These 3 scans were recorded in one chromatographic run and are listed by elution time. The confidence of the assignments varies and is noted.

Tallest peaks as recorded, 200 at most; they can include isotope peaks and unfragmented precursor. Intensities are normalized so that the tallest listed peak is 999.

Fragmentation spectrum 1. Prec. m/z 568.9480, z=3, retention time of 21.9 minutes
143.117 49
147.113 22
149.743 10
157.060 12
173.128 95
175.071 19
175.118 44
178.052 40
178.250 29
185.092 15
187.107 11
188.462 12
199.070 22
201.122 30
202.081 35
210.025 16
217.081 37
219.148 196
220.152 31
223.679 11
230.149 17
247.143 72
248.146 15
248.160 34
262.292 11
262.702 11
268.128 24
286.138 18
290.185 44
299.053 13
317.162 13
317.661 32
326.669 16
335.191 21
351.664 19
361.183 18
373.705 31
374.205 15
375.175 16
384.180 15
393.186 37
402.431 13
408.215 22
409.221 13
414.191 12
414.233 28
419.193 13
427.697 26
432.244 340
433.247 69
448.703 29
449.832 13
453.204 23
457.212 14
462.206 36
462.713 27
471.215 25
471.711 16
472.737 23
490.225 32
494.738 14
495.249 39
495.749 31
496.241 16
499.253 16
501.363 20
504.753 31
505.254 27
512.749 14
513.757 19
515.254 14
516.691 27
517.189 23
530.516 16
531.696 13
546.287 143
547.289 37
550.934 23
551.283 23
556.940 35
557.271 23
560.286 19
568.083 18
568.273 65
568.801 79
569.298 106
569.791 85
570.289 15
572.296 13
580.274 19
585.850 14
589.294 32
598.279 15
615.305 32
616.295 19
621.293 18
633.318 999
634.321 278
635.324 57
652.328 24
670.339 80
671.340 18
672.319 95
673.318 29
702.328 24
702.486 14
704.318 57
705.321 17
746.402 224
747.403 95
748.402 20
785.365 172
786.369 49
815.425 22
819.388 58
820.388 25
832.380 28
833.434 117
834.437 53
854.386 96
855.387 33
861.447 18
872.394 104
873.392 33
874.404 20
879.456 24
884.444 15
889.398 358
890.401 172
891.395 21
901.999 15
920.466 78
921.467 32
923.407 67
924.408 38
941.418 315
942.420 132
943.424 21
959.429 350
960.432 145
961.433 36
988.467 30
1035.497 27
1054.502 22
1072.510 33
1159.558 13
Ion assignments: [(147.113, "y1 +K"), (248.160, "y2 +T"), (335.191, "y3 +S"), (432.244, "y4 +P"), (546.287, "y5 +N"), (633.318, "y6 +S"), (317.162, "y6^2+"), (746.402, "y7 +I"), (373.705, "y7^2+"), (833.434, "y8 +S"), (920.466, "y9 +S"), (1035.497, "y10 +D"), (670.339, "b6"), (785.365, "b7 +D"), (393.186, "b7^2+"), (872.394, "b8 +S"), (959.429, "b9 +S"), (1072.510, "b10 +I"), (580.274, "b11^2+ +S"), (230.149, "y2-18"), (414.233, "y4-18"), (615.305, "y6-18"), (616.295, "y6-17"), (815.425, "y8-18"), (408.215, "y8-18^2+"), (551.283, "b5-18"), (652.328, "b6-18"), (326.669, "b6-18^2+"), (384.180, "b7-18^2+"), (854.386, "b8-18"), (427.697, "b8-18^2+"), (941.418, "b9-18"), (471.215, "b9-18^2+"), (1054.502, "b10-18"), (157.060, "internal SS-18"), (173.128, "internal SI-28"), (175.071, "internal SS"), (185.092, "internal PS"), (199.070, "internal TD-18"), (201.122, "internal SI"), (202.081, "internal SN"), (217.081, "internal TD"), (268.128, "internal PST-18"), (286.138, "internal PST"), (374.205, "y7^2+ isotope"), (433.247, "y4 isotope"), (547.289, "y5 isotope"), (634.321, "y6 isotope"), (635.324, "y6 2nd isotope"), (671.340, "b6 isotope"), (747.403, "y7 isotope"), (748.402, "y7 2nd isotope"), (786.369, "b7 isotope"), (834.437, "y8 isotope"), (855.387, "b8-18 isotope"), (873.392, "b8 isotope"), (874.404, "b8 2nd isotope"), (921.467, "y9 isotope"), (942.420, "b9-18 isotope"), (943.424, "b9-18 2nd isotope"), (960.432, "b9 isotope"), (961.433, "b9 2nd isotope")]
Rank 1: KLN(-nh3)ETTDSSISNPSTK [fair]

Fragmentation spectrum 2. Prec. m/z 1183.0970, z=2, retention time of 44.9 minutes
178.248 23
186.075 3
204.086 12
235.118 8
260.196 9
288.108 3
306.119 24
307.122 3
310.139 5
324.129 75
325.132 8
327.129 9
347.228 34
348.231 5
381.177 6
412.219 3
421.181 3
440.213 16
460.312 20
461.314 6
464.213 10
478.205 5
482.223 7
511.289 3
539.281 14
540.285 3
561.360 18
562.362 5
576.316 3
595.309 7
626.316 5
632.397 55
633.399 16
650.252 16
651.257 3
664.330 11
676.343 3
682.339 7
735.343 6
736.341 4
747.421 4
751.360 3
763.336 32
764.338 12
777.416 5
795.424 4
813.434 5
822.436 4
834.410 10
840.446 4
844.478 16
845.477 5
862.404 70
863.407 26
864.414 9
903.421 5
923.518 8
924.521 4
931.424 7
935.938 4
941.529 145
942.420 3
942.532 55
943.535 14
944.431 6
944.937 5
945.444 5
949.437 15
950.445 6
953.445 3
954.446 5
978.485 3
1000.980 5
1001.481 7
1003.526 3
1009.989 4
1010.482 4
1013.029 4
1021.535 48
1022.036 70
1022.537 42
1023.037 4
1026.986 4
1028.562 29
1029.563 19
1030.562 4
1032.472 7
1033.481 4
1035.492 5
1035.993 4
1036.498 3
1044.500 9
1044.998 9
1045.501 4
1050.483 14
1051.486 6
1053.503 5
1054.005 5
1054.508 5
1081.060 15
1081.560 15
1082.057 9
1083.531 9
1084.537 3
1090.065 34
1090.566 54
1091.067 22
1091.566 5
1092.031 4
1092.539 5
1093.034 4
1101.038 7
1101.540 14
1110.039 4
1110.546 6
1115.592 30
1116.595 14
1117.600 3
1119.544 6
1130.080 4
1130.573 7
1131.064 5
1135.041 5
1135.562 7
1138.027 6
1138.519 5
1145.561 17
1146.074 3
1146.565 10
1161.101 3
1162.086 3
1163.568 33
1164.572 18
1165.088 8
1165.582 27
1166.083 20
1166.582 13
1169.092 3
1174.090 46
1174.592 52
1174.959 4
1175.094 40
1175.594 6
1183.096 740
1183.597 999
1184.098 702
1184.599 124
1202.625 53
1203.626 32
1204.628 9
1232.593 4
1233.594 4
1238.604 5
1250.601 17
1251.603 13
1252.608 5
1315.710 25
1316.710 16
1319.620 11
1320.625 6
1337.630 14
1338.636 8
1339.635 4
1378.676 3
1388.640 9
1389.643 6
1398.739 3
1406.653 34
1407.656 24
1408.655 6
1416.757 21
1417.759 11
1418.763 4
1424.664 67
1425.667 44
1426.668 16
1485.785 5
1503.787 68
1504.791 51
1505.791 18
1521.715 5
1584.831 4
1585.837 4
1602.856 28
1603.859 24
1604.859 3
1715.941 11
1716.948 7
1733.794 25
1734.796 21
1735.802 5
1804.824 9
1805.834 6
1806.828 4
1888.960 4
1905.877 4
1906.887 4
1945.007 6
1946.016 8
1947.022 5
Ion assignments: [(260.196, "y2 +LK"), (347.228, "y3 +S"), (460.312, "y4 +L"), (561.360, "y5 +T"), (632.397, "y6 +A"), (747.421, "y7 +D"), (844.478, "y8 +P"), (941.529, "y9 +P"), (1028.562, "y10 +S"), (1115.592, "y11 +S"), (1202.625, "y12 +S"), (1315.710, "y13 +L"), (1416.757, "y14 +T"), (1503.787, "y15 +S"), (1602.856, "y16 +V"), (1715.941, "y17 +L"), (1945.007, "y19 +GD(cam)"), (1021.535, "y20^2+ +P"), (1090.065, "y21^2+ +H"), (324.129, "b3 +GEH"), (421.181, "b4 +P"), (478.205, "b5 +G"), (650.252, "b6 +D(cam)"), (763.336, "b7 +L"), (862.404, "b8 +V"), (949.437, "b9 +S"), (1050.483, "b10 +T"), (1163.568, "b11 +L"), (1250.601, "b12 +S"), (1337.630, "b13 +S"), (1424.664, "b14 +S"), (1521.715, "b15 +P"), (1733.794, "b17 +PD"), (1804.824, "b18 +A"), (1905.877, "b19 +T"), (953.445, "b19^2+"), (1009.989, "b20^2+ +L"), (1053.503, "b21^2+ +S"), (1110.039, "b22^2+ +L"), (923.518, "y9-18"), (1398.739, "y14-18"), (1485.785, "y15-18"), (1585.837, "y16-17"), (1013.029, "y20-17^2+"), (1081.060, "y21-18^2+"), (306.119, "b3-18"), (931.424, "b9-18"), (1032.472, "b10-18"), (1145.561, "b11-18"), (1232.593, "b12-18"), (1319.620, "b13-18"), (1406.653, "b14-18"), (944.431, "b19-18^2+"), (1000.980, "b20-18^2+"), (1044.500, "b21-18^2+"), (1101.038, "b22-18^2+"), (735.343, "a7"), (834.410, "a8"), (1174.090, "precursor-18^2+"), (1183.096, "precursor^2+"), (235.118, "internal HP"), (310.139, "internal PPD"), (327.129, "internal PGD(cam)"), (381.177, "internal PPDA"), (440.213, "internal PGD(cam)L"), (482.223, "internal PPDAT"), (539.281, "internal PGD(cam)LV"), (595.309, "internal PPDATL"), (626.316, "internal PGD(cam)LVS"), (307.122, "b3-18 isotope"), (325.132, "b3 isotope"), (348.231, "y3 isotope"), (461.314, "y4 isotope"), (540.285, "internal PGD(cam)LV isotope"), (562.362, "y5 isotope"), (633.399, "y6 isotope"), (651.257, "b6 isotope"), (736.341, "a7 isotope"), (764.338, "b7 isotope"), (845.477, "y8 isotope"), (863.407, "b8 isotope"), (864.414, "b8 2nd isotope"), (924.521, "y9-18 isotope"), (942.532, "y9 isotope"), (943.535, "y9 2nd isotope"), (944.937, "b19-18^2+ isotope"), (945.444, "b19-18^2+ 2nd isotope"), (950.445, "b9 isotope"), (1001.481, "b20-18^2+ isotope"), (1010.482, "b20^2+ isotope"), (1022.036, "y20^2+ isotope"), (1022.537, "y20^2+ 2nd isotope"), (1023.037, "y20^2+ 3rd isotope"), (1029.563, "y10 isotope"), (1030.562, "y10 2nd isotope"), (1033.481, "b10-18 isotope"), (1044.998, "b21-18^2+ isotope"), (1045.501, "b21-18^2+ 2nd isotope"), (1051.486, "b10 isotope"), (1054.005, "b21^2+ isotope"), (1054.508, "b21^2+ 2nd isotope"), (1081.560, "y21-18^2+ isotope"), (1082.057, "y21-18^2+ 2nd isotope"), (1090.566, "y21^2+ isotope"), (1091.067, "y21^2+ 2nd isotope"), (1091.566, "y21^2+ 3rd isotope"), (1101.540, "b22-18^2+ isotope"), (1110.546, "b22^2+ isotope"), (1116.595, "y11 isotope"), (1117.600, "y11 2nd isotope"), (1146.565, "b11-18 isotope"), (1164.572, "b11 isotope"), (1174.592, "precursor-18^2+ isotope"), (1175.094, "precursor-18^2+ 2nd isotope"), (1175.594, "precursor-18^2+ 3rd isotope"), (1183.597, "precursor^2+ isotope"), (1184.098, "precursor^2+ 2nd isotope"), (1184.599, "precursor^2+ 3rd isotope"), (1203.626, "y12 isotope"), (1204.628, "y12 2nd isotope"), (1233.594, "b12-18 isotope"), (1251.603, "b12 isotope"), (1252.608, "b12 2nd isotope"), (1316.710, "y13 isotope"), (1320.625, "b13-18 isotope"), (1338.636, "b13 isotope"), (1339.635, "b13 2nd isotope"), (1407.656, "b14-18 isotope"), (1408.655, "b14-18 2nd isotope"), (1417.759, "y14 isotope"), (1418.763, "y14 2nd isotope"), (1425.667, "b14 isotope"), (1426.668, "b14 2nd isotope"), (1504.791, "y15 isotope"), (1505.791, "y15 2nd isotope"), (1603.859, "y16 isotope"), (1604.859, "y16 2nd isotope"), (1716.948, "y17 isotope"), (1734.796, "b17 isotope"), (1735.802, "b17 2nd isotope"), (1805.834, "b18 isotope"), (1806.828, "b18 2nd isotope"), (1906.887, "b19 isotope"), (1946.016, "y19 isotope"), (1947.022, "y19 2nd isotope")]
Rank 1: GEHPGD(cam)LVSTLSSSPPDATLSLK [good]

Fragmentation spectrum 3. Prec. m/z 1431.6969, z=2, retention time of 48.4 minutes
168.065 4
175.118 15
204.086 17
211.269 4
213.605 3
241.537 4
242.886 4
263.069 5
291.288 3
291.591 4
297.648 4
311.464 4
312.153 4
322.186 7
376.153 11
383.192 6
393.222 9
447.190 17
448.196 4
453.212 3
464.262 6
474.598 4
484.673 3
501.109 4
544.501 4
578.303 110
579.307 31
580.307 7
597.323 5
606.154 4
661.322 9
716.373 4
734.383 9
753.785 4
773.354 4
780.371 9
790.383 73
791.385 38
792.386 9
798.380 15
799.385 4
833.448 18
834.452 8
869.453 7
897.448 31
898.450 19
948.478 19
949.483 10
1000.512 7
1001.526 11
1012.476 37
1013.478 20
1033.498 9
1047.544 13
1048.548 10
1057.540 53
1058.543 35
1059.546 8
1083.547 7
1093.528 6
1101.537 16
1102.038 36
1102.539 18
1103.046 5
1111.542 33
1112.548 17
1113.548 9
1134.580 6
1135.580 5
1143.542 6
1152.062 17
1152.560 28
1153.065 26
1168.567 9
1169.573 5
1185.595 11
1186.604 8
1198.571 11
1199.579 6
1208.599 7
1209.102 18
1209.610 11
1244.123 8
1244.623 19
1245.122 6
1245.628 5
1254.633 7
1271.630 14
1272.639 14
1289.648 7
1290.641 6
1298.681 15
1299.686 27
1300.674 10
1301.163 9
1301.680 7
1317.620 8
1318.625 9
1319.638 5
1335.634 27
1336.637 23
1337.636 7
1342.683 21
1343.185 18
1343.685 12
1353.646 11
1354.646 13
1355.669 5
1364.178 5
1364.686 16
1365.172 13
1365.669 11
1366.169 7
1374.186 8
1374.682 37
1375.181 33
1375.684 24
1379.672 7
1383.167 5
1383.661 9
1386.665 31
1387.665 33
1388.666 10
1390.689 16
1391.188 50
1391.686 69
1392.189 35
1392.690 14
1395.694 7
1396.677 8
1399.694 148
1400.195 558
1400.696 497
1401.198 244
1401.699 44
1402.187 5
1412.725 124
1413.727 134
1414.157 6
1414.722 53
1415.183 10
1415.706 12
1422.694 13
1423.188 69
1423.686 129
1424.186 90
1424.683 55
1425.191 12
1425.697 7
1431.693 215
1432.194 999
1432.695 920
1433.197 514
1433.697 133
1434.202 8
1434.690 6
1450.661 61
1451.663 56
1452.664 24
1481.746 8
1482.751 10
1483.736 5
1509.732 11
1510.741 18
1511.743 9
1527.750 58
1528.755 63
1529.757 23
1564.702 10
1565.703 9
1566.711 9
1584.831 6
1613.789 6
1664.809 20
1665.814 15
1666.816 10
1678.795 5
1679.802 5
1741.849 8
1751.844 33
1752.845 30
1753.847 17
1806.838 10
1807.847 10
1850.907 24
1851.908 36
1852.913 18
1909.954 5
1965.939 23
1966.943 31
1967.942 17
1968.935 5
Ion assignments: [(175.118, "y1 +R"), (322.186, "y2 +F"), (393.222, "y3 +A"), (464.262, "y4 +A"), (578.303, "y5 +N"), (790.383, "y7 +PD"), (1000.512, "y9 +PI"), (1057.540, "y10 +G"), (1185.595, "y11 +Q"), (1298.681, "y12 +L"), (1412.725, "y13 +N"), (1527.750, "y14 +N(deam)"), (1664.809, "y15 +H"), (1751.844, "y16 +S"), (1850.907, "y17 +V"), (1965.939, "y18 +D"), (1101.537, "y20^2+ +HV"), (1152.062, "y21^2+ +T"), (1208.599, "y22^2+ +L"), (1244.123, "y23^2+ +A"), (1374.186, "y25^2+ +M(ox)L"), (263.069, "b2 +DM(ox)"), (376.153, "b3 +L"), (447.190, "b4 +A"), (661.322, "b6 +LT"), (798.380, "b7 +H"), (897.448, "b8 +V"), (1012.476, "b9 +D"), (1111.542, "b10 +V"), (1198.571, "b11 +S"), (1335.634, "b12 +H"), (1450.661, "b13 +N(deam)"), (1564.702, "b14 +N"), (773.354, "y7-17"), (1168.567, "y11-17"), (1395.694, "y13-17"), (1509.732, "y14-18"), (1143.542, "y21-17^2+"), (312.153, "b3-64"), (383.192, "b4-64"), (597.323, "b6-64"), (734.383, "b7-64"), (780.371, "b7-18"), (833.448, "b8-64"), (948.478, "b9-64"), (1047.544, "b10-64"), (1093.528, "b10-18"), (1134.580, "b11-64"), (1271.630, "b12-64"), (1317.620, "b12-18"), (1386.665, "b13-64"), (1613.789, "b15-64"), (1741.849, "b16-64"), (869.453, "a8"), (1083.547, "a10"), (1399.694, "precursor-64^2+"), (1422.694, "precursor-18^2+"), (1423.188, "precursor-17^2+"), (1431.693, "precursor^2+"), (453.212, "internal THVD"), (448.196, "b4 isotope"), (579.307, "y5 isotope"), (580.307, "y5 2nd isotope"), (791.385, "y7 isotope"), (792.386, "y7 2nd isotope"), (799.385, "b7 isotope"), (834.452, "b8-64 isotope"), (898.450, "b8 isotope"), (949.483, "b9-64 isotope"), (1013.478, "b9 isotope"), (1048.548, "b10-64 isotope"), (1058.543, "y10 isotope"), (1059.546, "y10 2nd isotope"), (1102.038, "y20^2+ isotope"), (1102.539, "y20^2+ 2nd isotope"), (1103.046, "y20^2+ 3rd isotope"), (1112.548, "b10 isotope"), (1113.548, "b10 2nd isotope"), (1135.580, "b11-64 isotope"), (1152.560, "y21^2+ isotope"), (1153.065, "y21^2+ 2nd isotope"), (1169.573, "y11-17 isotope"), (1186.604, "y11 isotope"), (1199.579, "b11 isotope"), (1209.102, "y22^2+ isotope"), (1209.610, "y22^2+ 2nd isotope"), (1244.623, "y23^2+ isotope"), (1245.122, "y23^2+ 2nd isotope"), (1245.628, "y23^2+ 3rd isotope"), (1272.639, "b12-64 isotope"), (1318.625, "b12-18 isotope"), (1319.638, "b12-18 2nd isotope"), (1336.637, "b12 isotope"), (1337.636, "b12 2nd isotope"), (1387.665, "b13-64 isotope"), (1388.666, "b13-64 2nd isotope"), (1413.727, "y13 isotope"), (1414.722, "y13 2nd isotope"), (1423.686, "precursor-17^2+ isotope"), (1424.186, "precursor-17^2+ 2nd isotope"), (1424.683, "precursor-17^2+ 3rd isotope"), (1451.663, "b13 isotope"), (1452.664, "b13 2nd isotope"), (1510.741, "y14-18 isotope"), (1511.743, "y14-18 2nd isotope"), (1528.755, "y14 isotope"), (1529.757, "y14 2nd isotope"), (1565.703, "b14 isotope"), (1566.711, "b14 2nd isotope"), (1665.814, "y15 isotope"), (1666.816, "y15 2nd isotope"), (1752.845, "y16 isotope"), (1753.847, "y16 2nd isotope"), (1851.908, "y17 isotope"), (1852.913, "y17 2nd isotope"), (1966.943, "y18 isotope"), (1967.942, "y18 2nd isotope"), (1968.935, "y18 3rd isotope")]
Rank 1: DM(ox)LALTHVDVSHN(deam)NLQGPIPDNAAFR [firm]

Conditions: Sample species: Arabidopsis thaliana. The study investigates how N-glycosylation of the plant receptor kinase MIK2 promotes recognition of SCOOP peptides and co-receptor BAK1 binding. MIK2-HA was immunopurified from transgenic Arabidopsis seedlings and its N-glycosylation sites were mapped by LC-MS/MS; a single run is provided. Recorded for this sample: material: seedlings, MIK2-HA gel band; genotype: 35S::MIK2-HA overexpression; time: 2 weeks; medium: 1/2 MS plates; extract: anti-HA immunoprecipitation, in-gel trypsin digest. Peptides were produced with trypsin as the protease. Recorded with HCD fragmentation (instrument: Orbitrap Fusion Lumos).